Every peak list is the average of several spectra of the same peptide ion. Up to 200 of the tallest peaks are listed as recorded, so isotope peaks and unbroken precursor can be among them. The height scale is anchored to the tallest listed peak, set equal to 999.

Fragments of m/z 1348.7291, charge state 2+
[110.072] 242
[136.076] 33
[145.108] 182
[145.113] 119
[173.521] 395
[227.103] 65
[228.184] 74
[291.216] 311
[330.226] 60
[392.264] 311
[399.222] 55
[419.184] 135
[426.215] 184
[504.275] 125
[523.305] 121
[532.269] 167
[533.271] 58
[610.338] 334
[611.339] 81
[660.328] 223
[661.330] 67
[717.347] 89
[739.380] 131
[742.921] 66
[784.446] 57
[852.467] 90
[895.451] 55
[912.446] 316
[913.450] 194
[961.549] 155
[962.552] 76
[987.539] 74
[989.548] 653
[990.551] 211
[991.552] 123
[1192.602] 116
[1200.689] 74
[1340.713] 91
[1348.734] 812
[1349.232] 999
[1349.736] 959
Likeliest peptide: [+144.1021]-C[+57.0215]NLQGK[+144.1021]PIITATQMLESMTK[+144.1021], near certain, 99%
Chemical formula: C107[13C]9H202N29[15N]3O34S3; Theoretical neutral mass: 2695.4436 Da; Explained intensity: 75%; Order taken from the database: C1-N2, P7-M14
Peak annotations: 145.11 = whole tag, 291.22 = y1, 330.23 = internal GK[+144.1021], 392.26 = y2, 419.18 = b2, 504.28 = a3, 523.31 = y3, 532.27 = b3, 533.27 = b3 isotope, 610.34 = y4, 611.34 = y4 isotope, 660.33 = b4, 661.33 = b4 isotope, 717.35 = b5, 739.38 = y5, 784.45 = b12-H2O^2, 852.47 = y6, 961.55 = a6, 962.55 = a6 isotope, 989.55 = b6, 990.55 = b6 isotope, 991.55 = b6 2nd isotope, 1348.73 = parent^2, 1349.23 = parent^2 isotope, 1349.74 = parent^2 2nd isotope

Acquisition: Taxon: Plasmodium falciparum. Which fragmentation method? HCD.